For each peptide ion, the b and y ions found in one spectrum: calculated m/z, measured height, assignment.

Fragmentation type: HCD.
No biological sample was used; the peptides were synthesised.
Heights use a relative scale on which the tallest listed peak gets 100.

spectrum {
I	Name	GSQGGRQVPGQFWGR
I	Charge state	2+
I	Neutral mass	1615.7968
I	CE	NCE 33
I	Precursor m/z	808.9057
m/z (Th)   RA         Ion
--------------------------------
175.119    24         y1
232.140    9          y2
418.220    7          y3
526.765    4          b11(2+)
543.263    17         b6
565.288    6          y4
600.299    6          b12(2+)
671.322    8          b7
672.850    6          y12(2+)
693.347    10         y5
736.879    4          y13(2+)
750.368    6          y6
770.390    42         b8
780.395    5          y14(2+)
847.421    100        y7
924.465    6          b10
946.489    17         y8
1052.523   16         b11
1074.548   17         y9
1199.592   15         b12
1442.692   10         b14
}

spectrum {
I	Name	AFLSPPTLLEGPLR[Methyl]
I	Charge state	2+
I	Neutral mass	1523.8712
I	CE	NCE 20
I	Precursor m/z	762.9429
m/z (Th)   RA         Ion
--------------------------------
219.113    8          b2
332.197    10         b3
419.229    24         b4
456.293    2          y4
516.282    1          b5
553.832    100        y10(2+)
585.336    1          y5
597.348    20         y11(2+)
653.890    12         y12(2+)
698.420    5          y6
827.466    2          b8
1009.604   7          y9
1069.593   2          b10
1106.657   44         y10
1193.689   13         y11
1306.773   1          y12
}

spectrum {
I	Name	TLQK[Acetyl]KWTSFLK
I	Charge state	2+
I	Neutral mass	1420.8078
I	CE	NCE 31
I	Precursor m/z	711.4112
m/z (Th)   RA         Ion
--------------------------------
147.113    42         y1
215.139    26         b2
260.197    34         y2
343.198    16         b3
407.265    11         y3
494.297    22         y4
508.282    5          b8(2+)
513.303    25         b4
540.316    13         y8(2+)
581.816    5          b9(2+)
595.345    100        y5
604.345    48         y9(2+)
638.358    1          b10(2+)
641.398    6          b5
660.887    34         y10(2+)
781.424    71         y6
827.477    14         b6
909.519    67         y7
928.525    8          b7
1015.557   10         b8
1079.625   64         y8
1162.625   15         b9
1207.683   47         y9
1275.710   7          b10
}

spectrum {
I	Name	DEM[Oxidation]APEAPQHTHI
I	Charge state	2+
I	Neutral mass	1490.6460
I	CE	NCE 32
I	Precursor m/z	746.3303
m/z (Th)   RA         Ion
--------------------------------
245.077    19         b2
269.161    11         y2
370.208    6          y3
392.112    93         b3
402.212    3          y7(2+)
463.149    18         b4
507.267    12         y4
515.259    34         y9(2+)
550.778    5          y10(2+)
560.202    1          b5
624.296    6          y11(2+)
635.326    2          y5
680.783    2          b12(2+)
688.817    2          y12(2+)
689.245    3          b6
732.379    51         y6
760.282    4          b7
803.416    24         y7
932.458    7          y8
1029.511   100        y9
1100.548   19         y10
}